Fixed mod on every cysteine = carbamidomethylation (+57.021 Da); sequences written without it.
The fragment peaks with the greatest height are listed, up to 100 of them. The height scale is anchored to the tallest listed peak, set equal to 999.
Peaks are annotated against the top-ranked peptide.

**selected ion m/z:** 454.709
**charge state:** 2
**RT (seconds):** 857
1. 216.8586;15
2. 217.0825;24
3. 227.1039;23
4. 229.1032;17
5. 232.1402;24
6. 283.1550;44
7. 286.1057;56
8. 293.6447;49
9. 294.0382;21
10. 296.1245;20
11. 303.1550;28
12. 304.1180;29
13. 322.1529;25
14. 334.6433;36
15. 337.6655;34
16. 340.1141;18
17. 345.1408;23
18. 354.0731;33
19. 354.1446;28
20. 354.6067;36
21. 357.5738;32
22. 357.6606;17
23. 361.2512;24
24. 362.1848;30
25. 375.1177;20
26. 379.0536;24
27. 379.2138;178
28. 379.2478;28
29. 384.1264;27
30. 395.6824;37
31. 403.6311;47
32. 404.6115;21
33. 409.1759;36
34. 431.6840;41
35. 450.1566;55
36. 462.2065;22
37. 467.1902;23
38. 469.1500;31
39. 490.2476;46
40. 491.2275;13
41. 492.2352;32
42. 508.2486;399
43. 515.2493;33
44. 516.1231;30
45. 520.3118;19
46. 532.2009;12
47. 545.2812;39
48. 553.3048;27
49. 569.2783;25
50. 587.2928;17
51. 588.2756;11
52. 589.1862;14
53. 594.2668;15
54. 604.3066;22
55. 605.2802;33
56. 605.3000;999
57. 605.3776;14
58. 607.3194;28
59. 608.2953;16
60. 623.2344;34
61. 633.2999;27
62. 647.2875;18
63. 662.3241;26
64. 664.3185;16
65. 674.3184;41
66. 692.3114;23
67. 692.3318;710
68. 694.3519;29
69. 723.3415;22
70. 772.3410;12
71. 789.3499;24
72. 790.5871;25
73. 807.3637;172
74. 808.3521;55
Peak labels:
ion	m/z
y2 +GR	232.14
y3 +F	379.21
y4 +E	508.25
y5 +P	605.30
y5++	303.16
y6 +S	692.33
y7 +D	807.36
b2 +TD	217.08
b3 +S	304.12
y3-NH3	362.18
y4-H2O	490.25
y4-NH3	491.23
y5-H2O	587.29
y5-NH3	588.28
y6-H2O	674.32
y6-H2O++	337.67
y7-H2O	789.35
b3-H2O	286.11
int. PE	227.10
Likeliest peptide: TDSPEFGR, probability 99%
Calculated mass: 907.4036 Da
Bonds covered: 6 of 7
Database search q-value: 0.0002
Species: Caulobacter vibrioides
Precursor neutral mass: 907.403 Da
Order not fixed by the main ion series: G7-R8

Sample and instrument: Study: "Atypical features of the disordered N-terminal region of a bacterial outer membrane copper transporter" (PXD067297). The analysed material came from Caulobacter vibrioides NA1000. Conditions of this sample: strain: NA1000; medium: PYE. The protease here was trypsin. The instrument used was timsTOF Pro.